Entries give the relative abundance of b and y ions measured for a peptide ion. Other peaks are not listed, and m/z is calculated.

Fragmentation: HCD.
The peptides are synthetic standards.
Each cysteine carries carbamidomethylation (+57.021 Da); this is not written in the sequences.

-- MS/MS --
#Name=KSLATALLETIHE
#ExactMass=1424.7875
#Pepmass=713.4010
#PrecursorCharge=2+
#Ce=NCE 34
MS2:
148.060|531 "y1"
216.134|855 "b2"
285.119|10000 "y2"
329.218|742 "b3"
398.203|1024 "y3"
399.758|75 "b8²⁺"
400.255|1138 "b4"
464.279|92 "b9²⁺"
499.251|1198 "y4"
501.303|513 "b5"
514.803|185 "b10²⁺"
571.345|47 "b11²⁺"
572.340|649 "b6"
628.294|916 "y5"
639.874|875 "b12²⁺"
685.424|882 "b7"
741.378|1135 "y6"
798.508|646 "b8"
854.462|927 "y7"
925.499|946 "y8"
927.551|534 "b9"
1026.547|1228 "y9"
1028.599|712 "b10"
1097.584|958 "y10"
1141.683|634 "b11"
1210.668|502 "y11"
1297.700|700 "y12"

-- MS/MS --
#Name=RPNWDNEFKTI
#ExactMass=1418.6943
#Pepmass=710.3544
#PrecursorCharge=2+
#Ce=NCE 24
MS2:
233.150|1830 "y2"
254.161|384 "b2"
361.245|1638 "y3"
456.702|495 "b7²⁺"
508.313|1311 "y4"
530.236|341 "b8²⁺"
594.283|3142 "b9²⁺"
644.807|10000 "b10²⁺"
669.310|1421 "b5"
751.398|590 "y6"
783.353|466 "b6"
912.396|4287 "b7"
1059.464|9053 "b8"
1187.559|3350 "b9"

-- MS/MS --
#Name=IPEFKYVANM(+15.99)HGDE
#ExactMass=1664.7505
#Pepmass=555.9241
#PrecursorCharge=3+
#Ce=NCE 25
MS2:
148.060|703 "y1"
211.144|698 "b2"
263.087|234 "y2"
320.109|165 "y3"
340.187|137 "b3"
359.627|89 "y6²⁺"
389.710|42 "b6²⁺"
395.145|108 "y7²⁺"
439.245|166 "b7²⁺"
444.679|92 "y8²⁺"
457.168|197 "y4"
474.763|112 "b8²⁺"
526.211|89 "y9²⁺"
590.259|208 "y10²⁺"
604.203|170 "y5"
615.350|104 "b5"
663.793|1155 "y11²⁺"
673.832|148 "b11²⁺"
702.342|165 "b12²⁺"
718.246|424 "y6"
728.314|2193 "y12²⁺"
759.856|168 "b13²⁺"
776.840|10000 "y13²⁺"
778.413|80 "b6"
789.283|796 "y7"
877.482|46 "b7"
888.352|244 "y8"
1051.415|292 "y9"
1179.510|46 "y10"

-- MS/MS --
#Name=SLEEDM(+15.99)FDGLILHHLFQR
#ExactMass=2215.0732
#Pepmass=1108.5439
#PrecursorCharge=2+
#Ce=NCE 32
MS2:
175.119|4880 "y1"
201.123|2422 "b2"
303.178|2109 "y2"
330.166|2013 "b3"
450.246|3877 "y3"
563.330|4470 "y4"
574.235|1492 "b5"
617.364|1744 "y10²⁺"
700.389|10000 "y5"
748.412|878 "y12²⁺"
821.930|1904 "y13²⁺"
837.448|9722 "y6"
943.965|831 "y15²⁺"
950.532|8140 "y7"
1063.616|5288 "y8"
1176.700|1022 "y9"
1233.721|7207 "y10"
1348.748|3118 "y11"
1495.817|2001 "y12"

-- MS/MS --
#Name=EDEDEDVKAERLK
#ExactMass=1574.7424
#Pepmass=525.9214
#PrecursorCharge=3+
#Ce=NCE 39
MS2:
147.113|556 "y1"
208.653|45 "y3²⁺"
245.077|3875 "b2"
260.197|340 "y2"
308.692|662 "y5²⁺"
372.740|2744 "y6²⁺"
374.119|154 "b3"
416.298|1166 "y3"
422.274|2969 "y7²⁺"
479.788|1498 "y8²⁺"
489.146|538 "b4"
544.309|1923 "y9²⁺"
545.341|2080 "y4"
601.822|2686 "y10²⁺"
616.378|10000 "y5"
666.344|1016 "y11²⁺"
723.857|707 "y12²⁺"
744.473|4795 "y6"
843.541|1091 "y7"
958.568|768 "y8"
1087.611|170 "y9"
1202.638|87 "y10"

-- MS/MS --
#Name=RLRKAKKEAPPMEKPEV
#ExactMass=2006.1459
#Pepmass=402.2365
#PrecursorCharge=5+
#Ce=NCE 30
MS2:
118.086|1564 "y1"
344.182|3528 "y3"
361.237|2554 "b9³⁺"
393.588|10000 "b10³⁺"
425.938|3096 "b11³⁺"
469.619|724 "b12³⁺"
472.277|819 "y4"
505.833|302 "b8²⁺"
512.633|787 "b13³⁺"
541.351|1981 "b9²⁺"
555.331|590 "b14³⁺"
589.878|953 "b10²⁺"
601.319|978 "y5"
703.924|298 "b12²⁺"
732.360|366 "y6"

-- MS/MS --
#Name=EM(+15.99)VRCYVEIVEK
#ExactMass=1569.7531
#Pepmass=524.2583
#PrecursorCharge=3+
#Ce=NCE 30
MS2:
147.113|2603 "y1"
244.658|95 "y4²⁺"
276.155|3665 "y2"
277.085|586 "b2"
346.646|154 "b5²⁺"
375.224|3911 "y3"
428.178|460 "b6²⁺"
477.712|131 "b7²⁺"
488.308|3887 "y4"
542.234|432 "b8²⁺"
598.311|3662 "y9²⁺"
617.350|10000 "y5"
647.845|3601 "y10²⁺"
692.285|365 "b5"
716.419|3799 "y6"
721.363|853 "y11²⁺"
855.349|1501 "b6"
879.482|418 "y7"
954.417|459 "b7"
1039.513|383 "y8"
1083.460|616 "b8"

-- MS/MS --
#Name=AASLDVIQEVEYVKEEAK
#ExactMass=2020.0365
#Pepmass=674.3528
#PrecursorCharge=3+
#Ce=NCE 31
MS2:
143.081|2788 "b2"
147.113|8179 "y1"
218.150|8340 "y2"
230.114|2927 "b3"
347.193|4224 "y3"
433.735|1193 "y7²⁺"
458.225|2288 "b5"
476.235|4500 "y4"
498.256|972 "y8²⁺"
547.790|2430 "y9²⁺"
557.293|1648 "b6"
604.330|6470 "y5"
612.311|4023 "y10²⁺"
703.398|5312 "y6"
798.436|1559 "b8"
866.462|6182 "y7"
995.504|8652 "y8"
1094.573|7695 "y9"
1223.615|10000 "y10"

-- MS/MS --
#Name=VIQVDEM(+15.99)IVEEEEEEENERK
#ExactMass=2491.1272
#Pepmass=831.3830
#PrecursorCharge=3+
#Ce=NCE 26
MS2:
147.113|149 "y1"
213.160|2969 "b2"
303.214|373 "y2"
341.218|3462 "b3"
440.287|416 "b4"
546.299|204 "y4"
596.260|133 "y9²⁺"
675.342|363 "y5"
725.302|928 "y11²⁺"
774.837|2512 "y12²⁺"
804.385|459 "y6"
904.896|1594 "y14²⁺"
933.427|420 "y7"
969.418|1356 "y15²⁺"
1026.931|7827 "y16²⁺"
1062.470|392 "y8"
1076.465|10000 "y17²⁺"
1140.495|8564 "y18²⁺"
1191.512|231 "y9"
1197.037|459 "y19²⁺"
1320.555|500 "y10"
1449.598|460 "y11"
1548.666|316 "y12"

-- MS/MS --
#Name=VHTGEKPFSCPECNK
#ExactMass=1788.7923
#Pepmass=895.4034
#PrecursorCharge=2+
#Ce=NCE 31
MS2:
147.113|467 "y1"
237.135|10000 "b2"
261.156|1416 "y2"
338.182|3250 "b3"
395.204|284 "b4"
421.186|2598 "y3"
524.246|2401 "b5"
550.229|424 "y4"
633.784|275 "y10²⁺"
647.282|4951 "y5"
652.341|2864 "b6"
685.314|296 "b12²⁺"
726.816|247 "y12²⁺"
765.329|340 "b13²⁺"
777.340|2957 "y13²⁺"
807.312|1348 "y6"
822.351|390 "b14²⁺"
845.869|2839 "y14²⁺"
894.344|1935 "y7"
983.495|382 "b9"
1041.413|536 "y8"
1138.466|7744 "y9"
1143.525|1329 "b10"
1266.561|1416 "y10"
1369.620|794 "b12"
1395.603|411 "y11"
1452.625|2042 "y12"
1529.651|280 "b13"
1553.672|2866 "y13"

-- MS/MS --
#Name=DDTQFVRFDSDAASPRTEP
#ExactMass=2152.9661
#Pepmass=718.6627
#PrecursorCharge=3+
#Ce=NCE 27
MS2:
116.071|3711 "y1"
231.061|2561 "b2"
300.161|905 "y5²⁺"
332.109|2057 "b3"
343.677|781 "y6²⁺"
431.706|268 "b7²⁺"
460.167|1703 "b4"
562.754|283 "b9²⁺"
599.315|7090 "y5"
606.270|370 "b10²⁺"
607.236|1743 "b5"
663.784|2257 "b11²⁺"
686.347|9204 "y6"
699.302|2092 "b12²⁺"
706.304|1113 "b6"
724.842|5854 "y13²⁺"
734.821|660 "b13²⁺"
757.384|7671 "y7"
774.376|5898 "y14²⁺"
828.421|2761 "y8"
847.910|10000 "y15²⁺"
862.405|1941 "b7"
911.940|4319 "y16²⁺"
943.448|1337 "y9"
962.463|2069 "y17²⁺"
1009.474|706 "b8"
1019.959|4329 "b18²⁺"
1019.977|4329 "y18²⁺"
1030.480|1132 "y10"
1124.501|1031 "b9"
1211.533|539 "b10"
1326.560|1012 "b11"
1397.597|409 "b12"

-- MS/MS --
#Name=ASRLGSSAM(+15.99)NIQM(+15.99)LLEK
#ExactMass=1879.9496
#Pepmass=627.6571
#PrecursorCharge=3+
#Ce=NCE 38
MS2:
147.113|9893 "y1"
158.092|804 "b3²⁺"
159.076|2444 "b2"
276.155|3652 "y2"
315.178|2002 "b3"
325.183|2734 "y5²⁺"
365.696|1149 "b8²⁺"
389.239|2690 "y3"
439.213|557 "b9²⁺"
485.283|964 "b5"
502.324|1779 "y4"
572.315|2898 "b6"
649.359|2465 "y5"
659.347|5723 "b7"
730.384|10000 "b8"
777.417|3062 "y6"
877.420|2355 "b9"
991.463|2239 "b10"

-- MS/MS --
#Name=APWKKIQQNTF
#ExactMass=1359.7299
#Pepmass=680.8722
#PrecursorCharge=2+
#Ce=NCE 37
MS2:
166.086|5747 "y1"
169.097|10000 "b2"
267.134|5889 "y2"
355.176|3699 "b3"
426.758|493 "b7²⁺"
483.271|2717 "b4"
490.787|891 "b8²⁺"
503.788|1021 "y8²⁺"
547.809|1016 "b9²⁺"
611.366|2324 "b5"
637.294|1440 "y5"
645.354|1125 "y10²⁺"
724.450|3193 "b6"
852.509|1945 "b7"
878.473|2925 "y7"
980.568|810 "b8"
1006.568|2969 "y8"
1192.647|2102 "y9"

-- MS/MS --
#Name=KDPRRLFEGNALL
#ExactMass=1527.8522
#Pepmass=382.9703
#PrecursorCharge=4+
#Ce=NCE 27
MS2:
132.102|4175 "y1"
244.129|1012 "b2"
245.186|179 "y2"
383.738|119 "b6²⁺"
405.219|1304 "b10³⁺"
428.898|363 "b11³⁺"
521.793|3508 "b8²⁺"
550.304|989 "b9²⁺"
607.325|10000 "b10²⁺"
642.844|4050 "b11²⁺"